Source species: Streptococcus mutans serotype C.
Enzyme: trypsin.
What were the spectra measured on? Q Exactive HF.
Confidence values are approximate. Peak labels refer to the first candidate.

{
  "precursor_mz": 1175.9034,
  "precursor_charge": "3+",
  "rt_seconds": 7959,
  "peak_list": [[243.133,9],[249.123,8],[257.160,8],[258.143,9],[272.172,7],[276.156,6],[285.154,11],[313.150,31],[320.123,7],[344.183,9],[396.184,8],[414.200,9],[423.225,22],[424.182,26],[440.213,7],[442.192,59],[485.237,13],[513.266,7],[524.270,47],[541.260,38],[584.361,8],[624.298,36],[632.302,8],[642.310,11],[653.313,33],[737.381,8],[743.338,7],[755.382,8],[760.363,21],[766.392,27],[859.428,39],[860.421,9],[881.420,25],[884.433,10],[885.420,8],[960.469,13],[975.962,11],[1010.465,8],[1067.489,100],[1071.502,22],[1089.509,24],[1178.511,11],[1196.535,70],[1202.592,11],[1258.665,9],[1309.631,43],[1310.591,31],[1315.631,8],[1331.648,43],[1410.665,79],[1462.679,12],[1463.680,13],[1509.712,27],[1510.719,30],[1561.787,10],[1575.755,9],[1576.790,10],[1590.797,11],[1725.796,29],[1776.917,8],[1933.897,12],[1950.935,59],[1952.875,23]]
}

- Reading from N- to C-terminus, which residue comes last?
  Lysine (K)

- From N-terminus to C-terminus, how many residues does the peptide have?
  Number of residues: 32.

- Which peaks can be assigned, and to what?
  276.156,y2
423.225,y3
524.270,y4
653.313,y5
766.392,y6
881.420,y7
1010.465,y8
1067.489,y9
1196.535,y10
1309.631,y11
1410.665,y12
1509.712,y13
755.382,y13++
1725.796,y15
1950.935,y17
975.962,y17++
285.154,b4
485.237,b6
632.302,b7
760.363,b8
859.428,b9
960.469,b10
1089.509,b11
1202.592,b12
1331.648,b13
1462.679,b14
1575.755,b15
258.143,y2-H2O
1178.511,y10-H2O
1933.897,y17-NH3
743.338,b8-NH3
1071.502,b11-H2O
257.160,a4
243.133,int EL
249.123,int TF
313.150,int PQS
344.183,int TEL
442.192,int PQSE
541.260,int PQSEV
642.310,int PQSEVT
1463.680,b14 isotope
1510.719,y13 isotope

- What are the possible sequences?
  AGGVAEFQVTELEMIPQSEVTLEGEDLETFEK
Probability: 0.99

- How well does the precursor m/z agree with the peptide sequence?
  Referenced to the computed m/z of 1175.8992, the error is +3.6 ppm.

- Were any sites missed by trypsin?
  There are none.

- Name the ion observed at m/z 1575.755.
  The peak at m/z 1575.755 belongs to b15, i.e. the first 15 residues (AGGVAEFQVTELEMI), charge 1+.

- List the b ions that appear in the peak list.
  b4, b6, b7, b8, b9, b10, b11, b12, b13, b14 and b15.